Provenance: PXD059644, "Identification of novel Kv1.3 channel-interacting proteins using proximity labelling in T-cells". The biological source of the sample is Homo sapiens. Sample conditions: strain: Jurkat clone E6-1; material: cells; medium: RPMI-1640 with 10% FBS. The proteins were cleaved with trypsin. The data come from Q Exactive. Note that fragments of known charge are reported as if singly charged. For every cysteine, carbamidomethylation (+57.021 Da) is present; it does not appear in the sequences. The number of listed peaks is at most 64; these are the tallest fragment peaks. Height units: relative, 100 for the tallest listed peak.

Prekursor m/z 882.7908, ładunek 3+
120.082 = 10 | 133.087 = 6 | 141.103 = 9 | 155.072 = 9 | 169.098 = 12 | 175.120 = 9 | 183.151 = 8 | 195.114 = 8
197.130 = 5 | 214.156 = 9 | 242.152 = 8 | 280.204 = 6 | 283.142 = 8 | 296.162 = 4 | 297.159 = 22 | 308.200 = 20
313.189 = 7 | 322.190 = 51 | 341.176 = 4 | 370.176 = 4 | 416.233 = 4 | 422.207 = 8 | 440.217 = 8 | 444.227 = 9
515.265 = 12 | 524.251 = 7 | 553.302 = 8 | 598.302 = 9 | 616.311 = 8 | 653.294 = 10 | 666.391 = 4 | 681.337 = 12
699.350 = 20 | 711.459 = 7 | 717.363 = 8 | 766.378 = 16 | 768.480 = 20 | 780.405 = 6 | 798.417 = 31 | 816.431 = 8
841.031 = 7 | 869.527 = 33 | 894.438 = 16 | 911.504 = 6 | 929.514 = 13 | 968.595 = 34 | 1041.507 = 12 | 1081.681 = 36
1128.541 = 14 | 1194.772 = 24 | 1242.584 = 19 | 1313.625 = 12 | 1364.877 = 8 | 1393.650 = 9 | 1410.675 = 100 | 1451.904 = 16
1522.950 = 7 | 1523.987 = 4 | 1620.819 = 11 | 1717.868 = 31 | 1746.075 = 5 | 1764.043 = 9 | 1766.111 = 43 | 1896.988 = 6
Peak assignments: y1 = 175.12; y2 = 322.19; y4 = 524.25; y5 = 653.29; y6 = 766.38; y7 = 894.44; y8 = 1041.51; y9 = 1128.54; y10 = 1242.58; y11 = 1313.63; y12 = 1410.68; y14 = 1620.82; y15 = 1717.87; b2 = 169.10; b3 = 297.16; b4 = 444.23; b5 = 515.27; b6 = 616.31; b7 = 717.36; b8 = 816.43; b9 = 929.51; y12-17 = 1393.65; b6-18 = 598.30; b7-18 = 699.35; b8-18 = 798.42; b9-18 = 911.50; a2 = 141.10; a4 = 416.23; internal-PP = 195.11; internal-QL-28 = 214.16; internal-QL = 242.15; internal-PAN = 283.14; internal-LPP = 308.20; internal-PANS = 370.18; Imm-F = 120.08
Rank 1: PAQFATTVLPPIPANSFQLESDFR [99%]
PTMs: none; Elemental formula: C122H184N30O36; Bond coverage: 20 of 23; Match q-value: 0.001; Species: Homo sapiens; Observed mass: 2645.351 Da; Order taken from the database: P1-A2, P11-I12, S21-D22